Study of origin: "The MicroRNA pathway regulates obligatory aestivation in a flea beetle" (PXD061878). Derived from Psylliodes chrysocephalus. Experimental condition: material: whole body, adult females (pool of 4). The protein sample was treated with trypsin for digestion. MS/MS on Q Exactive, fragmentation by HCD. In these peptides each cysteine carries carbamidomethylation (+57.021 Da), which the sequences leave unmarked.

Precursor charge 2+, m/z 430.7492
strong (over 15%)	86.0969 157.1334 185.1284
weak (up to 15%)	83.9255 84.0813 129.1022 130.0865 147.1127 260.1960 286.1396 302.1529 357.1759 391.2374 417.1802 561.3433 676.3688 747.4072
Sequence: LADGLMLK
Match confidence: confident, 99%
Mods: none
Formula: C38H69N9O11S
Calculated monoisotopic mass: 859.4837 Da
Matched intensity: 99%
From protein: Uncharacterized protein (PSYICH_LOCUS665, A0A9P0CKB1)
What each peak is:
| m/z | ion |
|---|---|
| 84.0813 | K-NH3 immonium |
| 86.0969 | L/I immonium |
| 129.1022 | y1-H2O+ |
| 130.0865 | y1-NH3+ |
| 147.1127 | y1+ |
| 157.1334 | a2+ |
| 185.1284 | b2+ |
| 260.1960 | y2+ |
| 286.1396 | DGL internal |
| 302.1529 | GLM internal |
| 357.1759 | b4+ |
| 391.2374 | y3+ |
| 417.1802 | DGLM internal |
| 561.3433 | y5+ |
| 676.3688 | y6+ |
| 747.4072 | y7+ |